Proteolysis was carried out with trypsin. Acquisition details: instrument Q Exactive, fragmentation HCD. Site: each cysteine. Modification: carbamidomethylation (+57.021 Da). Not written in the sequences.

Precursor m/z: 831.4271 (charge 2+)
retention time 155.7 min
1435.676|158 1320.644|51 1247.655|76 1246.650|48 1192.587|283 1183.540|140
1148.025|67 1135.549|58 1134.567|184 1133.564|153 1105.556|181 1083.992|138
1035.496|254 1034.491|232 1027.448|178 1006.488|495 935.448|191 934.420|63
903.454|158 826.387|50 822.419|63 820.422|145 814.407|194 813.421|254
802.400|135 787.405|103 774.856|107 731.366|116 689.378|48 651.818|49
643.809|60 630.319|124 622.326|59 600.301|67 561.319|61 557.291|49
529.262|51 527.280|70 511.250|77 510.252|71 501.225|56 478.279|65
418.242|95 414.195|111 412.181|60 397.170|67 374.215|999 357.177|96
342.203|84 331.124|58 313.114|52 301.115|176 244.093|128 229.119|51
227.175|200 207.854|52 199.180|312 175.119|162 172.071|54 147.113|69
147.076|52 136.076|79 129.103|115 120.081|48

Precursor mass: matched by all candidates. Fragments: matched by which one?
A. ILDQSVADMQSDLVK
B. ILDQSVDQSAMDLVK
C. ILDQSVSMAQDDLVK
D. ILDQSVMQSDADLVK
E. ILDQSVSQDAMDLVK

A: ILDQSVADMQSDLVK.

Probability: 99%
Fragment ions:
y9 1006.49
a2 199.18
y11 1192.59
b2 227.18
y8 935.45
y10 1105.56
y13 1435.68
y7 820.42
y1-18 129.10
LDQ internal 357.18
b3 342.20
y1 147.11
prec-18^2+ 822.42
y5 561.32
DQS internal 331.12
DQS-18 internal 313.11
y12 1320.64
b5 557.29
y12-18^2+ 651.82
y6 689.38